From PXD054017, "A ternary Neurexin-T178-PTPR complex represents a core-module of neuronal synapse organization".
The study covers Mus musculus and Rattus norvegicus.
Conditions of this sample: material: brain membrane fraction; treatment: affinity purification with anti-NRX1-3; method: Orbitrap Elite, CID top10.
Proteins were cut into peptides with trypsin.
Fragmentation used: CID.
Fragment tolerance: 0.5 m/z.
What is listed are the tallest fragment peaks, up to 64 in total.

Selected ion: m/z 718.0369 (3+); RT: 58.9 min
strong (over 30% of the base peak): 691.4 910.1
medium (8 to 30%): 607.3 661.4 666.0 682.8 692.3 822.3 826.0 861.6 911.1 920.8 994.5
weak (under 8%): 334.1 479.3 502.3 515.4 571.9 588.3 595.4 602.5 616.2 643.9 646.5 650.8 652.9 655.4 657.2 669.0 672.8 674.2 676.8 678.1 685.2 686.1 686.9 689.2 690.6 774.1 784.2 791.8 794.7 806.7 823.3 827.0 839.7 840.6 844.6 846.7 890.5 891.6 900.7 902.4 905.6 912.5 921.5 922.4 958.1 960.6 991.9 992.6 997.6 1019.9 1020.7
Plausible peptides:
* IGYPAPNFKATAVMPDGQFK [secure]
Elemental formula: C100H150N24O27S | Calculated mass: 2151.0823 Da | Precursor error: +3.1 ppm | Intensity explained: 55% | Backbone bonds with an ion: 8 of 19 | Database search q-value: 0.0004 | Protein: Peroxiredoxin-1 (Prdx1, P35700) | Protein's organism: Mus musculus | Observed mass: 2151.089 Da | Order not fixed by the main ion series: I1-G2, P6-T11, A12-V13, P15-D16, G17-K20
Peaks accounted for: 334.1 b3, 479.3 y4, 502.3 b5, 607.3 y17^3 or b12-18^2, 661.4 y18^3, 666.0 b13^2, 691.4 y6, 692.3 y6 13C, 822.3 y7, 823.3 y7 13C, 826.0 y15^2, 861.6 y16^2, 910.1 y17^2, 920.8 b18-18^2, 992.6 y9, 994.5 b19-18^2